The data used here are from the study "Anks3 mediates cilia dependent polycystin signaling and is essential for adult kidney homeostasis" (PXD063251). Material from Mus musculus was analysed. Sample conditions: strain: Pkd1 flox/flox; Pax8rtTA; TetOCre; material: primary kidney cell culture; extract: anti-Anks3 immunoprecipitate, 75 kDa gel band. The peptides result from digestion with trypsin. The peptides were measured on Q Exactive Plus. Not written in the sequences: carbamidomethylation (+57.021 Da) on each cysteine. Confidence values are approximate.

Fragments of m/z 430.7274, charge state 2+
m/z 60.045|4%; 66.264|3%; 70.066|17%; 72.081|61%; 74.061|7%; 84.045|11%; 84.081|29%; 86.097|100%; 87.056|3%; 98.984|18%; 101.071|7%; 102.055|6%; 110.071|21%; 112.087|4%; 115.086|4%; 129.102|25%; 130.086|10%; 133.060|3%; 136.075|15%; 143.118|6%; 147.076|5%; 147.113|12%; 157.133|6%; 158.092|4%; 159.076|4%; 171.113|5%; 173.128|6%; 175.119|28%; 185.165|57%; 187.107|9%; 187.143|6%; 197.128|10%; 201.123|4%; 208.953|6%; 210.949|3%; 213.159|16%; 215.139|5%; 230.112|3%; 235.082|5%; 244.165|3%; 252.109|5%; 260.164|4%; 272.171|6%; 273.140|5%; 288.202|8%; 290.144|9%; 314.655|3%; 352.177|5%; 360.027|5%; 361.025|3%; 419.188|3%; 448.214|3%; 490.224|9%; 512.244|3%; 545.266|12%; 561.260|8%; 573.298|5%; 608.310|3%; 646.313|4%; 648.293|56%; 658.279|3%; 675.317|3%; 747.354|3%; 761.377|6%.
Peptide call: VLSAAEDR
Confidence: 99%
Modifications: none
Calculated mass: 859.4399 Da
Backbone bonds with an ion: 7 of 7
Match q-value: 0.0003
Species: Mus musculus
Residues whose order the peaks leave open: none
Peak labels:
60.045 → immonium S
72.081 → immonium V
84.045 → immonium E-H2O
86.097 → immonium L/I
102.055 → immonium E
112.087 → immonium R-NH3
158.092 → y(1)-NH3
159.076 → internal SA
173.128 → internal LS-CO
175.119 → y(1)
185.165 → a(2)
201.123 → internal LS
213.159 → b(2)
230.112 → internal SAA
290.144 → y(2)
419.188 → y(3)
490.224 → y(4)
561.260 → y(5)
648.293 → y(6)
761.377 → y(7)